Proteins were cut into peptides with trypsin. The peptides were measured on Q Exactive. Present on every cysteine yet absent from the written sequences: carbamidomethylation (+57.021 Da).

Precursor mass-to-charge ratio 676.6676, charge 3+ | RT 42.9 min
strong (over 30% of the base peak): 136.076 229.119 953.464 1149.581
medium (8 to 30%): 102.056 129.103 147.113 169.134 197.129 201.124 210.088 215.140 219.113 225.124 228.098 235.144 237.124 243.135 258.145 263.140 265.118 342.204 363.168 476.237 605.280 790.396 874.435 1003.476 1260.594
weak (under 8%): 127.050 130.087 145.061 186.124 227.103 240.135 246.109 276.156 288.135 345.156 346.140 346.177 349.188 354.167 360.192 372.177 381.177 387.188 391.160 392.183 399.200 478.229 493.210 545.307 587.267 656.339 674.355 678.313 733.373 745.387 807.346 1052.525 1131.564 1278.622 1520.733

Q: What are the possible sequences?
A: GSTYVELEPVYGKEAEEK [very high, 99%]

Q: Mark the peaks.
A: 102.056 = immonium E | 127.050 = b2-H2O | 129.103 = y1-H2O | 130.087 = y1-NH3 | 136.076 = immonium Y | 145.061 = b2 | 147.113 = y1 | 169.134 = PV-CO internal | 186.124 = GK internal | 197.129 = PV internal | 201.124 = VE-CO internal | 215.140 = EL-CO internal | 225.124 = EL-H2O internal | 227.103 = EP internal | 228.098 = b3-H2O | 229.119 = VE internal | 235.144 = YV-CO internal | 237.124 = TY-CO internal | 243.135 = EL internal | 246.109 = b3 | 258.145 = y2-H2O | 263.140 = YV internal | 265.118 = TY internal | 276.156 = y2 | 342.204 = VEL internal | 349.188 = YGK internal | 354.167 = ELE-H2O internal | 360.192 = PVY internal | 372.177 = ELE internal | 387.188 = y3-H2O | 391.160 = b4-H2O | 392.183 = YVE internal | 476.237 = y4 | 478.229 = YGKE internal | 545.307 = PVYGK internal | 587.267 = y5-H2O | 605.280 = y5 | 674.355 = PVYGKE internal | 733.373 = y6 | 790.396 = y7 | 953.464 = y8 | 1052.525 = y9 | 1131.564 = y10-H2O | 1149.581 = y10 | 1278.622 = y11

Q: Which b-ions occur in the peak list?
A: b2 and b3.

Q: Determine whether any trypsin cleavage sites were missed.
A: 1 altogether: after K13.

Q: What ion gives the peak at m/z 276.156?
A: The peak at m/z 276.156 is y2: the last 2 residues (EK), charge 1+.